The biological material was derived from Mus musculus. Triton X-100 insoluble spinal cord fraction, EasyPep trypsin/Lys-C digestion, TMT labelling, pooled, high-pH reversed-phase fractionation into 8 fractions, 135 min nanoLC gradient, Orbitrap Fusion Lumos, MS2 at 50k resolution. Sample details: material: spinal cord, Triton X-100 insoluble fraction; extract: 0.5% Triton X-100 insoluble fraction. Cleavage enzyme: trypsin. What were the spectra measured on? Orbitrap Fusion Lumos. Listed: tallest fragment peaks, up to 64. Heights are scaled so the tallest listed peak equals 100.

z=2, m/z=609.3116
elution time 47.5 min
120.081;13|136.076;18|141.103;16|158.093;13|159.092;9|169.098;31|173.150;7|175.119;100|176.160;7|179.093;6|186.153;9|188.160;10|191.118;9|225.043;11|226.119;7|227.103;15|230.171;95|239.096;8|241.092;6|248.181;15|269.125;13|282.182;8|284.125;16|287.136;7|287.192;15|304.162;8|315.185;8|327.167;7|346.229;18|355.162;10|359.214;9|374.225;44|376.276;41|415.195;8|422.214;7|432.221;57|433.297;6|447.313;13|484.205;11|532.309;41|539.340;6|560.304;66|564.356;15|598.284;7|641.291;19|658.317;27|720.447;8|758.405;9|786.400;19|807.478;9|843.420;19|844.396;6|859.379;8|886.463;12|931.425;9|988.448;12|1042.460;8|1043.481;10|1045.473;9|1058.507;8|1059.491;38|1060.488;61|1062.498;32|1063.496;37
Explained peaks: 175.119 is y1, 304.162 is y2, 432.221 is y4, 658.317 is y6, 844.396 is y7, 931.425 is y8, 287.192 is b1, 374.225 is b2, 560.304 is b3, 786.400 is b5, 843.420 is b6, 158.093 is y1-NH3, 287.136 is y2-NH3, 415.195 is y4-NH3, 641.291 is y6-NH3, 346.229 is a2, 532.309 is a3, 758.405 is a5, 227.103 is int PE, 284.125 is int PEG, 355.162 is int PEGA, 484.205 is int PEGAE, 159.092 is imm. W, 230.171 is tag ion
Best hit: [+229.1629]-GSWPEGAER
Estimated confidence: 99%
Alternatives: none close
Calculated mass: 1216.6039 Da | Mass error: +3.9 ppm | Intensity explained: 53% | Cleavages seen: 7 of 8 | From protein: Microtubule-associated protein 1A (Map1a, Q9QYR6) | Residues: 2369-2377 | Organism: Mus musculus | Observed mass: 1216.609 Da | Residues the ladder does not order: P4-E5